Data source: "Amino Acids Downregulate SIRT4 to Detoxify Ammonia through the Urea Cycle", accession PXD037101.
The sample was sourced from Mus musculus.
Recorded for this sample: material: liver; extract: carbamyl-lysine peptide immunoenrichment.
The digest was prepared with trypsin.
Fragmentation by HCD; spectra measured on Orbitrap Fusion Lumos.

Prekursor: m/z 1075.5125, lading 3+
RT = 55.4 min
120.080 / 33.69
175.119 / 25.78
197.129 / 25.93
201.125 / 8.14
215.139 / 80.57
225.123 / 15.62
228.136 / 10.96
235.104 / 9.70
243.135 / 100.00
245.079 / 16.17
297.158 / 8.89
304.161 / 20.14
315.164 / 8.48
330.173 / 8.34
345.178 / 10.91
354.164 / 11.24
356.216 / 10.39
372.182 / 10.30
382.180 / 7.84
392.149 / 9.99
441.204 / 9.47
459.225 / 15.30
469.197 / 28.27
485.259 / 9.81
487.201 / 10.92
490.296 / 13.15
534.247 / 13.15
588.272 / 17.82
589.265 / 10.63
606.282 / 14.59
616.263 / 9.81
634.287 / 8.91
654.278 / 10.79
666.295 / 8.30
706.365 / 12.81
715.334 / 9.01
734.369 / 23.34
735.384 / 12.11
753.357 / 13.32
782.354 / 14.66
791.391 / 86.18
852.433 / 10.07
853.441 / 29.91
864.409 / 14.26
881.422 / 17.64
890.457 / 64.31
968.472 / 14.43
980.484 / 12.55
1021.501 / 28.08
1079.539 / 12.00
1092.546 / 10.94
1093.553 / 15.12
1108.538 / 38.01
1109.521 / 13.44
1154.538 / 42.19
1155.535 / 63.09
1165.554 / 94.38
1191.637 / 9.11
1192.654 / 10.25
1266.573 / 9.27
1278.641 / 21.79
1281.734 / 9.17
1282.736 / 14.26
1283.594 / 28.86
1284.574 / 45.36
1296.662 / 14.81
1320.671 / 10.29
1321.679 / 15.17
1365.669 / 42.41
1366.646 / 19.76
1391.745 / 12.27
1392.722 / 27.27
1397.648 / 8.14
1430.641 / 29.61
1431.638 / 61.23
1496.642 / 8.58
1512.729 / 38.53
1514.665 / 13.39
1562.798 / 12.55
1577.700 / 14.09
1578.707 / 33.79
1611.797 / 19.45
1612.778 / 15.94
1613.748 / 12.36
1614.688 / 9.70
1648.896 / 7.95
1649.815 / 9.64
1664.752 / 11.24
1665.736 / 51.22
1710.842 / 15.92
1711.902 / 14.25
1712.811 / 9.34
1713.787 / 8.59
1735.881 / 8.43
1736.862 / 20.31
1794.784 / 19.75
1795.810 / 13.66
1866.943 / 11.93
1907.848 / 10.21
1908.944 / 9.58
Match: EIEDFVQSSGEHGVVVFSLGSMVGSITEER - high
Modified residues: none; Calculated mass: 3223.5343 Da; Matched intensity: 46%; Taxon: Mus musculus; Observed mass: 3223.516 Da; Order not fixed by the main ion series: E1-I2, F5-H12, G13-V14, S25-I26, T27-E28
Peak labels:
mz,ion
243.135,b2
1165.554,y11
791.391,y7
215.139,a2
890.457,y8
1365.669,y13
1512.729,y14
1108.538,y10
120.080,F immonium
469.197,b4-H2O
1021.501,y9
175.119,y1
734.369,y6
1278.641,y12
304.161,y2
1611.797,y15
245.079,int(ED)
1612.778,prec^2
225.123,b2-H2O
1514.665,b14
534.247,y4
1613.748,b15
1866.943,y18
354.164,b3-H2O
228.136,int(VQ)
487.201,b4
345.178,int(SLGS)
372.182,b3
616.263,b5-H2O
1712.811,b16
715.334,b6-H2O
1496.642,b14-H2O
315.164,y5-H2O^2
201.125,int(SL)
Looks chimeric with: IEIESFFEGEDFSETLTR [z=2] - b3 356.216, b4 485.259, y4 490.296, y7 853.441, y8 968.472, y10 1154.538, y12 1430.641, y14 1664.752